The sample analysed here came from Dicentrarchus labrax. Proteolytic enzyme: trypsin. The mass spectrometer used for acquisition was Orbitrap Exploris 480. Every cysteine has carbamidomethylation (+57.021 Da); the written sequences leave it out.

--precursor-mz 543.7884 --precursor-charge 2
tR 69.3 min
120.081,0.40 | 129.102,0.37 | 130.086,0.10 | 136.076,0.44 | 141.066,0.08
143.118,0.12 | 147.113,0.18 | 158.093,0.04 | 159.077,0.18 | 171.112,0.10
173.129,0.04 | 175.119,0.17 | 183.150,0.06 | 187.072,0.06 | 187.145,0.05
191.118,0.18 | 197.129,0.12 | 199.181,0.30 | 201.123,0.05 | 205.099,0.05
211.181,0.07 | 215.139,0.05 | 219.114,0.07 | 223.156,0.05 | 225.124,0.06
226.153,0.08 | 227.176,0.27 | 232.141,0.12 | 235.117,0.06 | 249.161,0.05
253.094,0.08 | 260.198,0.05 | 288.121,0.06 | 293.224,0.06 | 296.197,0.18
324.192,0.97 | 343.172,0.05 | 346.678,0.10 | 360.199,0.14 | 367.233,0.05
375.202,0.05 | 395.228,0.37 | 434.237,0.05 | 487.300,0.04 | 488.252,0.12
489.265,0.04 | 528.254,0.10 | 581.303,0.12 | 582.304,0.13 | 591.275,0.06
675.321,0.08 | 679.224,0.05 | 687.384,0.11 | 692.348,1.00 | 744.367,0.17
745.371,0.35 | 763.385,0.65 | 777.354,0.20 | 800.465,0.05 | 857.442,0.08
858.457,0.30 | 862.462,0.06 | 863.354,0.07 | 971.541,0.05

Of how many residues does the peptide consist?
The peptide is 10 residues long.

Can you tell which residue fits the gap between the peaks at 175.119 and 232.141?
Gap of 57.022 observed, consistent with residue mass 57.021 for glycine (G).

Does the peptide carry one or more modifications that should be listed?
Yes, report cyclisation to pyroglutamate on the N-terminus.

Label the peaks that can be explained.
y1 +R 175.119; y2 +G 232.141; y3 +Q 360.199; y6 +FGQ 692.348; y6^2+ 346.678; y7 +A 763.385; y8 +V 862.462; b2 +[Gln->pyro-Glu]-QI 225.124; b3 +V 324.192; b4 +A 395.228; y1-NH3 158.093; y3-NH3 343.172; y5-NH3 528.254; y6-NH3 675.321; b6-H2O 581.303; a2 197.129; a3 296.197; a4 367.233; internal-VA-CO 143.118; internal-VA 171.112; internal-AF-CO 191.118; internal-FG 205.099; internal-AF 219.114; internal-VAFG 375.202; immonium F 120.081

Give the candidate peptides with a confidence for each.
[Gln->pyro-Glu]-QIVAFGQQGR (prob. 99%)

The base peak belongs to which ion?
m/z: 692.348 | Ion: y6 | Description: the last 6 residues (FGQQGR), charge 1+

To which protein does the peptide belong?
Complement C4B (Chido/Rodgers blood group) (LOC127366977, A0A8C4ES51), residues 1078 to 1087.

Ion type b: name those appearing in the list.
b2, b3 and b4.